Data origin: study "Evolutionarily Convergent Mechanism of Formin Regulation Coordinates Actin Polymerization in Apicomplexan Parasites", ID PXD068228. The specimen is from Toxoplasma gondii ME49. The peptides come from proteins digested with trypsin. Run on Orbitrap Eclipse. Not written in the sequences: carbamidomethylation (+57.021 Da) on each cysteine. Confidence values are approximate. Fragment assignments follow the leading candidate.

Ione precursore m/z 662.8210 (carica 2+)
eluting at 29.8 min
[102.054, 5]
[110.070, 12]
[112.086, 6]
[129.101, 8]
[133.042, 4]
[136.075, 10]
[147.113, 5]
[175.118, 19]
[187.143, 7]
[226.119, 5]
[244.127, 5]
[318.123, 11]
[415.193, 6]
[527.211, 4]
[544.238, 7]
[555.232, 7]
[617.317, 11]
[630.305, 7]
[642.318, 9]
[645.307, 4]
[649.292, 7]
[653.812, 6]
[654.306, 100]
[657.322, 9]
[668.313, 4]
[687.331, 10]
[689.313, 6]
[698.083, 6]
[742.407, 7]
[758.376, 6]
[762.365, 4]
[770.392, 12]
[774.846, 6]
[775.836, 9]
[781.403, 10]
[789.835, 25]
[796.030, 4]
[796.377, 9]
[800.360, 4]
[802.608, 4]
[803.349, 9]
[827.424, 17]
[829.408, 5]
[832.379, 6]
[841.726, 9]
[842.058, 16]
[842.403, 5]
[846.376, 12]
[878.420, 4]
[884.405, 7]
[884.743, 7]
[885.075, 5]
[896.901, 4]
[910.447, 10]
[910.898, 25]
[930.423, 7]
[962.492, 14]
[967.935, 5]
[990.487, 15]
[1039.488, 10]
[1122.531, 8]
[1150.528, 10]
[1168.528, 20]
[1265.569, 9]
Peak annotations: 175.118 [y1], 555.232 [y4], 668.313 [y5], 781.403 [y6], 910.447 [y7], 1039.488 [y8], 1168.528 [y9], 415.193 [b3], 544.238 [b4], 657.322 [b5], 770.392 [b6], 827.424 [b7], 990.487 [b8], 1150.528 [b9], 318.123 [y2-17], 527.211 [b4-17], 742.407 [a6], 962.492 [a8], 653.812 [parent-18(2+)], 654.306 [parent-17(2+)], 102.054 [E immonium], 112.086 [R-17 immonium], 133.042 [C(cam) immonium], 136.075 [Y immonium]
Interpretation: REEELIGYCR
ID confidence: 99%
PTMs: only the fixed ones | Chemical formula: C55H89N17O19S | Calculated mass: 1323.6241 Da | Precursor error: +2.5 ppm | Share of listed intensity explained: 51% | Bond coverage: 9 of 9 | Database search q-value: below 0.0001 | Neutral mass: 1323.627 Da | Residues the ladder does not order: none